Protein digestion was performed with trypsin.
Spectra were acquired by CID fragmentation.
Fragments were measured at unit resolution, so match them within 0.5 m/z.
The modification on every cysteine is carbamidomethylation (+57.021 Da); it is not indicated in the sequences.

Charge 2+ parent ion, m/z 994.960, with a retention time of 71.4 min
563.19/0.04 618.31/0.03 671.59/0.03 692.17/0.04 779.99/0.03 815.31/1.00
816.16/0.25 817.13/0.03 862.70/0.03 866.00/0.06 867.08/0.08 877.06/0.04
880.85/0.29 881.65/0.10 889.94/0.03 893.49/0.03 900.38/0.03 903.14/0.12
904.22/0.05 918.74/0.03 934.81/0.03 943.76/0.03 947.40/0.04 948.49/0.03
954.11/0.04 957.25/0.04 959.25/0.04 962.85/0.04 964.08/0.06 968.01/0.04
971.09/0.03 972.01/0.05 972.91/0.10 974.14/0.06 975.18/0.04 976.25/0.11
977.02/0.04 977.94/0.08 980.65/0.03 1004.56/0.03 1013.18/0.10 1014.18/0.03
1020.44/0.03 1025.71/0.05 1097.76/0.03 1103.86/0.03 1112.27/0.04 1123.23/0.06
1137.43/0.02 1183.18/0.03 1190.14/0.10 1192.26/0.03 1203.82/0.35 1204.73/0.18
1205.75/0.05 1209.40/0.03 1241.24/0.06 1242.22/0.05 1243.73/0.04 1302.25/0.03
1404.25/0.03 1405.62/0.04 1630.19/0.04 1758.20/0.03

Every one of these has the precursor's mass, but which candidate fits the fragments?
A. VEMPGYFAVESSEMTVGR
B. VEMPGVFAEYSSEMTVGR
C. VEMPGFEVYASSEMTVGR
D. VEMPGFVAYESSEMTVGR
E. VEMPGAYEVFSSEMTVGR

E - VEMPGAYEVFSSEMTVGR.

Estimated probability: 99%
Fragment ions: {"815.31": "y15^2", "880.85": "y16^2", "976.25": "b9", "1013.18": "y9", "866.00": "y8", "1241.24": "y11", "1123.23": "b10", "1242.22": "y11+i", "563.19": "y5", "877.06": "b8", "1112.27": "y10", "692.17": "y6", "1014.18": "y9+i", "1404.25": "y12", "1192.26": "b11-H2O"}